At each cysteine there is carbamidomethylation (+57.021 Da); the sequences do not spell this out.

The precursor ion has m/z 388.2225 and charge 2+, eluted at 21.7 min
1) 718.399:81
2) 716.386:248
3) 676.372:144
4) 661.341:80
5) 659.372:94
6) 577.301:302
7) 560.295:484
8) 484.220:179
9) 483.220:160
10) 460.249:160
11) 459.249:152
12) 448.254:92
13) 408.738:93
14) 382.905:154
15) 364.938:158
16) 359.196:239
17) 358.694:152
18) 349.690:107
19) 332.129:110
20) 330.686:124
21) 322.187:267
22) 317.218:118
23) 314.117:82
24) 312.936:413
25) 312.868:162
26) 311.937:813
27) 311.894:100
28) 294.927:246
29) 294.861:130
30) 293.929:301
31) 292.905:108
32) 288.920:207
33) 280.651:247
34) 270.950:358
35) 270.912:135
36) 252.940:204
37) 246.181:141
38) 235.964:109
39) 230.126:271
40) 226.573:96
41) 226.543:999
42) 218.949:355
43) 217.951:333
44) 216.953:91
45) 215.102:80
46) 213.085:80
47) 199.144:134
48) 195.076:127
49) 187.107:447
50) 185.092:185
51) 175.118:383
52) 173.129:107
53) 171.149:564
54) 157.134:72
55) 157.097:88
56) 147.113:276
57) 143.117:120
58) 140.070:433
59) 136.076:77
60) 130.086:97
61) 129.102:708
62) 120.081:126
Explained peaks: {"129.102": "y1-H2O", "130.086": "y1-NH3", "147.113": "y1", "171.149": "a2", "199.144": "b2", "246.181": "y2", "317.218": "y3", "448.254": "y4", "577.301": "y5", "676.372": "y6"}
First choice: VVEMAVK - 90%
Formula: C34H62N8O10S
Theoretical neutral mass: 774.4310 Da
Intensity explained: 19%
Neutral mass: 774.430 Da
Residues whose order the peaks leave open: none

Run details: Species: Fomitopsis pinicola. Proteolysis was carried out with trypsin. The instrument in this experiment was Orbitrap Exploris 480.